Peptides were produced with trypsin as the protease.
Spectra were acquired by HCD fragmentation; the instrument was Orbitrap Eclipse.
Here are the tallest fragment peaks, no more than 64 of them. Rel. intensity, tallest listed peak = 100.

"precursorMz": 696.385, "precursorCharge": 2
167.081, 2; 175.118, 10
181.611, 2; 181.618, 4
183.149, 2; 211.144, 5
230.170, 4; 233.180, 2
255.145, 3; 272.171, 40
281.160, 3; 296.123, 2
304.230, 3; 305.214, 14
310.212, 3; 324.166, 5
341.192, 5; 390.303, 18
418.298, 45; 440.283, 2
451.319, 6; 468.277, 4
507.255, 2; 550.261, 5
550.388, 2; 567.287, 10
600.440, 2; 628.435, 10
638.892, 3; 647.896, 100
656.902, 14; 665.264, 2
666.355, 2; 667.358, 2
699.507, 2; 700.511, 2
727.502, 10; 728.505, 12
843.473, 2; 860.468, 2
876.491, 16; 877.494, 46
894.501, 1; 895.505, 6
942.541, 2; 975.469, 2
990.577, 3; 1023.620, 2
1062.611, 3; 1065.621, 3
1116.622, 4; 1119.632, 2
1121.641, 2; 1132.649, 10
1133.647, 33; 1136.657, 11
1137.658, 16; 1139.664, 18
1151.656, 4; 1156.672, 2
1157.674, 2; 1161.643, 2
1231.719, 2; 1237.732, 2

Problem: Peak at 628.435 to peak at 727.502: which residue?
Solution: Here the gap is 99.067, a match for valine (V) with its residue mass of 99.068.

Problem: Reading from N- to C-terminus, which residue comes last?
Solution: It is arginine (R).

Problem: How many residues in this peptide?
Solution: 9 residues.

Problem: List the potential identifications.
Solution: (+304.21)-LPLVPES(+79.97)PR (confident)

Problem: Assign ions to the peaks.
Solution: [(175.118, "y1 +R"), (272.171, "y2 +P"), (665.264, "y5 +PES(+79.97)"), (418.298, "b1 +(+304.21)-L"), (628.435, "b3 +PL"), (727.502, "b4 +V"), (255.145, "y2-NH3"), (341.192, "y3-H3PO4"), (567.287, "y5-H3PO4"), (666.355, "y6-H3PO4"), (876.491, "y8-H3PO4"), (390.303, "a1"), (600.440, "a3"), (699.507, "a4"), (310.212, "internal-PLV"), (305.214, "intact tag")]